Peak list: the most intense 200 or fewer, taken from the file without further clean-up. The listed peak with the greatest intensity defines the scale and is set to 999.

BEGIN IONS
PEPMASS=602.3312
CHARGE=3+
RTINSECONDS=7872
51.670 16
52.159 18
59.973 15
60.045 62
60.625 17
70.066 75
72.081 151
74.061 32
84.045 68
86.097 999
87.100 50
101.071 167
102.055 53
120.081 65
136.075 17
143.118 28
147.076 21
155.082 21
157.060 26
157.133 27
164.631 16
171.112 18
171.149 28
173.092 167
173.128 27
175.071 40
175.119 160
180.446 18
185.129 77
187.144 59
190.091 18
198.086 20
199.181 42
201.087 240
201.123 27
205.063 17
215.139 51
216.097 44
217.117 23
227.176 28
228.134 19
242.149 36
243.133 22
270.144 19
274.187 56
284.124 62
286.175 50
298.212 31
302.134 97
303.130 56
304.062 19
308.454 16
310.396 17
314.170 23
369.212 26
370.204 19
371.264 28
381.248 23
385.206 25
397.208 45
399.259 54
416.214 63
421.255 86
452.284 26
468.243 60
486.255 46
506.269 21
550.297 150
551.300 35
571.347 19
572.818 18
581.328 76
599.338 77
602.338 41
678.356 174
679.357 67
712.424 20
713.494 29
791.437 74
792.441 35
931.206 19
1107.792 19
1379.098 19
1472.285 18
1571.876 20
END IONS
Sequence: AETIALISSQLQEFVR
Reliability: confident, 99%
Also possible: n/a
Theoretical neutral mass: 1803.9731 Da
Share of listed intensity explained: 83%
Bond coverage: 11 of 15
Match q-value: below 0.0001
Species: Cryptococcus neoformans
Residues whose order the peaks leave open: A1-E2, I4-A5, S8-Q10
Interpreted peaks:
60.045,Imm-S
72.081,Imm-V
74.061,Imm-T
84.045,Imm-E-H2O
86.097,Imm-L/I
87.100,Imm-L/I isotope
101.071,Imm-Q
102.055,Imm-E
120.081,Imm-F
147.076,internal-SS-CO
157.060,internal-SS-H2O
157.133,internal-IA-CO
173.092,a2
173.128,internal-IS-CO
175.071,internal-SS
175.119,y1
185.129,internal-IA
187.144,internal-TI-CO
198.086,internal-SQ-H2O
199.181,internal-LI-CO
201.087,b2
201.123,internal-IS
215.139,internal-TI
216.097,internal-SQ
227.176,internal-LI
242.149,internal-QL
274.187,y2
284.124,b3-H2O
286.175,internal-TIA
298.212,internal-IAL
302.134,b3
303.130,internal-SSQ
397.208,b4-H2O
399.259,internal-TIAL
416.214,internal-ISSQ
421.255,y3
468.243,b5-H2O
486.255,b5
550.297,y4
551.300,y4 isotope
571.347,a6
581.328,b6-H2O
599.338,b6
678.356,y5
679.357,y5 isotope
712.424,b7
791.437,y6
792.441,y6 isotope

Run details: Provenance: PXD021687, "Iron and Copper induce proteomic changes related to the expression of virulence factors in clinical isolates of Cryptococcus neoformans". The sample under study is from Cryptococcus neoformans VNI. Cells were broken by bead beating in lysis buffer and the cytoplasmic extract was cleaned on a concentrator gel. Proteins were reduced, alkylated and digested in-gel with trypsin. Label-free nanoLC-MS/MS was run on an EASY-nLC1000 with a Q Exactive HF. Recorded for this sample: strain: clinical isolate 2807 (VNI); material: cytoplasmic protein extract of yeast cells; medium: minimal medium. The sample was digested using trypsin. MS used: Q Exactive HF.